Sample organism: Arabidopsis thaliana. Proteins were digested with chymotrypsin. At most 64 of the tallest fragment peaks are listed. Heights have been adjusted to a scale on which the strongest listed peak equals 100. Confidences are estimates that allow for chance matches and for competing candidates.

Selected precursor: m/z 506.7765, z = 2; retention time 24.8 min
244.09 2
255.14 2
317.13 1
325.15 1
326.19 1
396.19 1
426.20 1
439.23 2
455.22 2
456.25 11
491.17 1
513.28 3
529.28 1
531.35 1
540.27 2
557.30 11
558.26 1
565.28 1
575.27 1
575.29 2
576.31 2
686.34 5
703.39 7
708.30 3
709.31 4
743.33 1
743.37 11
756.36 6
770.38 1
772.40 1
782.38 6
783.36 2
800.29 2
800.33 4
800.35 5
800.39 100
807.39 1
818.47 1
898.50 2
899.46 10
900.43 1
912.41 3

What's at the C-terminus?
Arginine, i.e. R.

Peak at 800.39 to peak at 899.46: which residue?
Observed difference: 99.07. Matching residue: valine (V). Residue mass: 99.07.

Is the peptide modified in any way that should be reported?
Negative.

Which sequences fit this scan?
LVGGETPSPR, probability 99%

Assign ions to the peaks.
y4 456.25
y6 686.34
y7 743.37
y8 800.39
y9 899.46
y2-NH3 255.14
y4-NH3 439.23
y5-NH3 540.27
y8-H2O 782.38
y8-NH3 783.36
internal GGE 244.09

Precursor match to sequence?
The calculated m/z is 506.7747, so the error is +3.5 ppm.

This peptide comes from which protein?
Serine/threonine-protein phosphatase BSU1 (BSU1, Q9LR78), residues 141 to 150; it is shared, with other genes numbering 2.

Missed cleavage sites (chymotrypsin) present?
n = 1; after L1.

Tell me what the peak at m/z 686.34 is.
Peak at m/z 686.34, assigned y6: the last 6 residues (ETPSPR), charge 1+.